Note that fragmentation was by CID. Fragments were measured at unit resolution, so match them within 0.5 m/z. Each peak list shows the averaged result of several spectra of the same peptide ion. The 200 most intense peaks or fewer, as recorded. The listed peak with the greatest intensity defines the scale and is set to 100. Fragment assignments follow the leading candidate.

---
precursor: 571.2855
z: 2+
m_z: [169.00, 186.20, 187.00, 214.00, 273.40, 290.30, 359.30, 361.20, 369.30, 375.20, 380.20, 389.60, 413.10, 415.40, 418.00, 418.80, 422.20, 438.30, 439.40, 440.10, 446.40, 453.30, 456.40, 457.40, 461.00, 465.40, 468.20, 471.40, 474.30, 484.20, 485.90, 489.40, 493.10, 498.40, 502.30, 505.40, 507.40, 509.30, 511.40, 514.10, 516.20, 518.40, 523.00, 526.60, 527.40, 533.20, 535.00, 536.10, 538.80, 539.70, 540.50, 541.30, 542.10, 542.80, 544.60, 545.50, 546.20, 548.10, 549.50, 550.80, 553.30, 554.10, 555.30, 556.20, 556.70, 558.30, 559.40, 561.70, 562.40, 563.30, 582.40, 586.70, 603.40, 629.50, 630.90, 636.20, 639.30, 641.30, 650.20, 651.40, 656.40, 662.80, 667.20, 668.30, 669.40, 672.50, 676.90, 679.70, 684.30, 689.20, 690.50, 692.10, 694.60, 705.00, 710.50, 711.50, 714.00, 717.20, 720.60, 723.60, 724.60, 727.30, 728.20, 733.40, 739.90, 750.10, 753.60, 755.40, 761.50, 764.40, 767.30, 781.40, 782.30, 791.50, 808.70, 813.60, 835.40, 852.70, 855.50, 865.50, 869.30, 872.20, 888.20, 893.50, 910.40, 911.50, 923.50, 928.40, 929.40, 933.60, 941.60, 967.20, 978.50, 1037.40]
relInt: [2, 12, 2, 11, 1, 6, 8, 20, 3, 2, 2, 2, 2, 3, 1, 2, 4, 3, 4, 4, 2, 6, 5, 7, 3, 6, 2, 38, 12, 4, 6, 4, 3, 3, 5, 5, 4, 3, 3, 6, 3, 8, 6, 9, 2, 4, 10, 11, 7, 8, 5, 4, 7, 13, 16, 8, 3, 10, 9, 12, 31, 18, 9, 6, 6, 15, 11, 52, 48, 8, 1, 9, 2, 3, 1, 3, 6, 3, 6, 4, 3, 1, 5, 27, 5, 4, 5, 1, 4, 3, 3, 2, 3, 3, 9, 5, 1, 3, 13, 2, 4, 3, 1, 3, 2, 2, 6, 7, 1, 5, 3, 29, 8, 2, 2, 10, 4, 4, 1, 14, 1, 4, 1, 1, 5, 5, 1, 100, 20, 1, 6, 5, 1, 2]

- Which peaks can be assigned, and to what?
  * 186.20 = a2
* 214.00 = b2
* 361.20 = b3
* 453.30 = y3
* 474.30 = b4
* 562.40 = p-H2O++
* 668.30 = y5
* 669.40 = y5 13C
* 764.40 = y6-NH3
* 781.40 = y6
* 782.30 = y6 13C
* 835.40 = b7-NH3
* 910.40 = y7-H2O
* 928.40 = y7
* 929.40 = y7 13C

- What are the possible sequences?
  NVFINTYDR - 99%